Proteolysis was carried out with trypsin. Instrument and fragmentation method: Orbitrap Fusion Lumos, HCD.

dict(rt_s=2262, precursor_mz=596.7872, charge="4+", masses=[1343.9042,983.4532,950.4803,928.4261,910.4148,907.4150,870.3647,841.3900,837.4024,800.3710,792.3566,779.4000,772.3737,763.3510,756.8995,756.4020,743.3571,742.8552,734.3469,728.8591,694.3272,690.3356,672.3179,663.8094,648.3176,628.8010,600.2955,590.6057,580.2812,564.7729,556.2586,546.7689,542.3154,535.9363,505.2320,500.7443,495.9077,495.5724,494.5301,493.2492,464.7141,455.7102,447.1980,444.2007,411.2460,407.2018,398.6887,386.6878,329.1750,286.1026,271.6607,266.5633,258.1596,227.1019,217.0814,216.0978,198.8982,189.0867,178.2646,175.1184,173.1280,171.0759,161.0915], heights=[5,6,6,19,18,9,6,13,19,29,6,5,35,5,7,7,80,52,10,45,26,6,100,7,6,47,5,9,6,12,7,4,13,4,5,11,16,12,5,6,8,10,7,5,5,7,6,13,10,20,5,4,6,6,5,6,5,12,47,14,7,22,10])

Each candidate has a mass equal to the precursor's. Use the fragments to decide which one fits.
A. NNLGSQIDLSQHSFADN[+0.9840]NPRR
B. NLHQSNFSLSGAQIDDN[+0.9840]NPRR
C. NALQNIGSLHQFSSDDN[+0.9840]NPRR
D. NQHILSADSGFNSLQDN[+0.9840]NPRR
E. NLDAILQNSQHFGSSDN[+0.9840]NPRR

Choice B (NLHQSNFSLSGAQIDDN[+0.9840]NPRR).

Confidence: 0.95
Explained peaks:
y1: 175.1184
int QS: 216.0978
y4^2: 271.6607
y5^2: 329.1750
y6^2: 386.6878
y3-17: 411.2460
y7^2: 444.2007
b8-18^2: 455.7102
b8^2: 464.7141
b4: 493.2492
y8^2: 500.7443
y4: 542.3154
b10-17^2: 556.2586
b10^2: 564.7729
b5: 580.2812
y10^2: 600.2955
b12^2: 628.8010
y12-17^2: 663.8094
y12^2: 672.3179
b6: 694.3272
y13^2: 728.8591
y6: 772.3737
y15-17^2: 837.4024
b7: 841.3900
y7-17: 870.3647
b8-18: 910.4148
b8: 928.4261
y8-17: 983.4532